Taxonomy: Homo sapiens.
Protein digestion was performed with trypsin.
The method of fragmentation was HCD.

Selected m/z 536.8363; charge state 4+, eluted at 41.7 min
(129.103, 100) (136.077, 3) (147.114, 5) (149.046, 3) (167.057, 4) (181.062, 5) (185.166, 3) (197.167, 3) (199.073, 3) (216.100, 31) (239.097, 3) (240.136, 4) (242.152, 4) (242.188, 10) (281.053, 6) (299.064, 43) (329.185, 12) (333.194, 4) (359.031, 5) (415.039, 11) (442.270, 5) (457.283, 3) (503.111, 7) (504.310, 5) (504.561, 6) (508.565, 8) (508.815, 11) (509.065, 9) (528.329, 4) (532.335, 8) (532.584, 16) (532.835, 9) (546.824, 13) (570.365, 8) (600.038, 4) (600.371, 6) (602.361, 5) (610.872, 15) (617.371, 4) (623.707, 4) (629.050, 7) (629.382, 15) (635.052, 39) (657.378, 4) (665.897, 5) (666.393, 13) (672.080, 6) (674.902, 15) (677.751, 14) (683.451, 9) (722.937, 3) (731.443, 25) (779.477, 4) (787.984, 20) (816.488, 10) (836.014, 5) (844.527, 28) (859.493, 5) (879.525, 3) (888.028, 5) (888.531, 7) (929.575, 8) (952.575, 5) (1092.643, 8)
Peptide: LKSQLLLQKYIAQRKWK
Probability: 0.99
Competing matches: -
Modifications: none
Formula: C101H170N28O23
Precursor error: +7.8 ppm
Cleavages seen: 12 of 16
Observed mass: 2143.316 Da
Stretches of unproven order: S3-Q4, A12-K15
Interpreted peaks: 129.103 is y1-H2O, 635.052 is y15³⁺, 216.100 is int SQ, 844.527 is y13²⁺, 731.443 is y11²⁺, 787.984 is y12²⁺, 532.584 is precursor-NH3⁴⁺, 610.872 is y9²⁺, 674.902 is y10²⁺, 677.751 is y16³⁺, 546.824 is y8²⁺, 666.393 is y10-NH3²⁺, 329.185 is int SQL, 508.815 is y16⁴⁺ iso1, 816.488 is y6, 242.188 is b2, 532.835 is precursor-NH3⁴⁺ iso1, 683.451 is b6, 509.065 is y16⁴⁺ iso2, 532.335 is precursor-H2O⁴⁺, 570.365 is b5, 508.565 is y16⁴⁺, 1092.643 is y8, 929.575 is y7, 600.371 is y4-NH3, 836.014 is y13-NH3²⁺, 147.114 is y1, 602.361 is y9-NH3²⁺, 442.270 is int SQLL, 779.477 is y12-NH3²⁺, 333.194 is y2, 242.152 is int QL, 722.937 is y11-NH3²⁺, 136.077 is imm Y, 457.283 is b4